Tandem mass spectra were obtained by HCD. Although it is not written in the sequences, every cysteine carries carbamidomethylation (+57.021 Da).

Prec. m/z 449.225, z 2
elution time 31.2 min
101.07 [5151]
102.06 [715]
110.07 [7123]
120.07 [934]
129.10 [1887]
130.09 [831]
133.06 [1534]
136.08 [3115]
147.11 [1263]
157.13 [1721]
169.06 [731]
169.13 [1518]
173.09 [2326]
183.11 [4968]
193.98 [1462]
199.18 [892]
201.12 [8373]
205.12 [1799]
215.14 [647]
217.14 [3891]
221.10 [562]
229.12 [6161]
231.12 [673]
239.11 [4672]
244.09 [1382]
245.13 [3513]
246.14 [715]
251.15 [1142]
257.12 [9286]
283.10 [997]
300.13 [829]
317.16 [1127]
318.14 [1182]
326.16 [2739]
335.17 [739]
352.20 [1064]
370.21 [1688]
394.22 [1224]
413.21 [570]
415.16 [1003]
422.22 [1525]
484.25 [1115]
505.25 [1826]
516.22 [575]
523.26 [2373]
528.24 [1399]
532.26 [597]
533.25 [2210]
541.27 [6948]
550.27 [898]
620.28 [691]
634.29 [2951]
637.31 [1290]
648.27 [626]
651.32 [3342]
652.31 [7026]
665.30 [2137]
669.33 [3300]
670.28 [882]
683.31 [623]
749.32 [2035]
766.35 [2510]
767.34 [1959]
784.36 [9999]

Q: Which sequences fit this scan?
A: LDQGNLHT
P(correct): 99%

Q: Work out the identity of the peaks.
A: [(101.07, "imm(Q)"), (102.06, "y1-H2O+"), (110.07, "imm(H)"), (120.07, "y1+"), (201.12, "a2+"), (229.12, "b2+"), (239.11, "y2-H2O+"), (244.09, "internal DQ"), (251.15, "internal LH"), (257.12, "y2+"), (300.13, "internal QGN"), (326.16, "y6-H2O++"), (335.17, "y6++"), (352.20, "y3-H2O+"), (370.21, "y3+"), (413.21, "internal QGNL"), (415.16, "internal DQGN"), (422.22, "internal GNLH"), (484.25, "y4+"), (523.26, "y5-H2O+"), (528.24, "b5+"), (541.27, "y5+"), (651.32, "y6-H2O+"), (652.31, "y6-NH3+"), (669.33, "y6+"), (766.35, "y7-H2O+"), (767.34, "y7-NH3+"), (784.36, "y7+")]